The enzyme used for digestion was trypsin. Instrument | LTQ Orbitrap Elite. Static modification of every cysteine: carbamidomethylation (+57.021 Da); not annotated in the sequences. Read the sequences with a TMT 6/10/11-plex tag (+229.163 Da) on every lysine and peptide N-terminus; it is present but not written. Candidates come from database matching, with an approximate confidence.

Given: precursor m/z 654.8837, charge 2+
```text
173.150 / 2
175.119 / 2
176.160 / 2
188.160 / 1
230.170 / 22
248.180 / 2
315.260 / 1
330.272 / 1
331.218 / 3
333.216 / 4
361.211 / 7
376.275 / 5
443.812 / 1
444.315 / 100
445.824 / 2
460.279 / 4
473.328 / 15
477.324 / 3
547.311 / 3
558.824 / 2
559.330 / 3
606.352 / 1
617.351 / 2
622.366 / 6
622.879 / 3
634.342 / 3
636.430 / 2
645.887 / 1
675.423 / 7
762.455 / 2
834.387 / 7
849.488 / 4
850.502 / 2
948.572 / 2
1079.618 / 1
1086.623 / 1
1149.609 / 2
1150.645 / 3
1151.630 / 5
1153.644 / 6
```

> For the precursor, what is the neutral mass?
1307.753 Da, where the mass equals 2 times (m/z − 1.00728).

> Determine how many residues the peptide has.
8 residues long.

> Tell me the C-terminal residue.
Lysine (K).

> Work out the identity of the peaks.
230.170 tag ion, 333.216 a1, 361.211 b1, 376.275 y1, 460.279 b2, 477.324 y2, 547.311 b3, 606.352 a4, 634.342 b4, 675.423 y4, 762.455 y5, 849.488 y6

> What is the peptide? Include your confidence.
1) MVSSPTTK | very high, 99%